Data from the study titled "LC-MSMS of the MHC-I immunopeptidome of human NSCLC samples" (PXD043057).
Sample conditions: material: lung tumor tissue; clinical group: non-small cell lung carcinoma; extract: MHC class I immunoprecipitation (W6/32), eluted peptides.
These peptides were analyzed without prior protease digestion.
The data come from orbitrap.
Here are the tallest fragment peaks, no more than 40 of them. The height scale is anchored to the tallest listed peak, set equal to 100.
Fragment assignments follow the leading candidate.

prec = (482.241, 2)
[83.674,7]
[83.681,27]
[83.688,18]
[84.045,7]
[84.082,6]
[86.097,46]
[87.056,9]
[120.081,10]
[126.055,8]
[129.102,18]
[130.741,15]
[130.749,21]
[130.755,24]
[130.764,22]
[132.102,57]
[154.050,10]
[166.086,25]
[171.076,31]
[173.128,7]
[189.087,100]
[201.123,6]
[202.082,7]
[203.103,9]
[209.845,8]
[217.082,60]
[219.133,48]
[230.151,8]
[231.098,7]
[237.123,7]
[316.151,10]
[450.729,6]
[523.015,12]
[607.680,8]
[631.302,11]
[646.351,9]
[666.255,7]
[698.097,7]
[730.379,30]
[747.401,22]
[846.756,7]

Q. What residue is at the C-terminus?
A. It is leucine or isoleucine (L/I).

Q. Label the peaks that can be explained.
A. y1 +L (132.10) | y2 +S (219.13) | y6 (646.35) | y7 +T (747.40) | b2 +SE (217.08) | b6 (631.30) | b6++ (316.15) | y2-H2O (201.12) | y7-NH3 (730.38) | a2 (189.09) | int NS (202.08) | int ET-CO (203.10) | int TK (230.15) | int ET (231.10) | imm E-H2O (84.05) | imm K-NH3 (84.08) | imm L/I (86.10) | imm N (87.06)

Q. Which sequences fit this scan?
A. SETKNANSL
Confidence: 99%

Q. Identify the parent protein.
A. Matrilysin (MMP7, P09237), residues 47 to 55.

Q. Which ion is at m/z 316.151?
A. What appears at m/z 316.151 is b6++, namely the first 6 residues (SETKNA), charge 2+.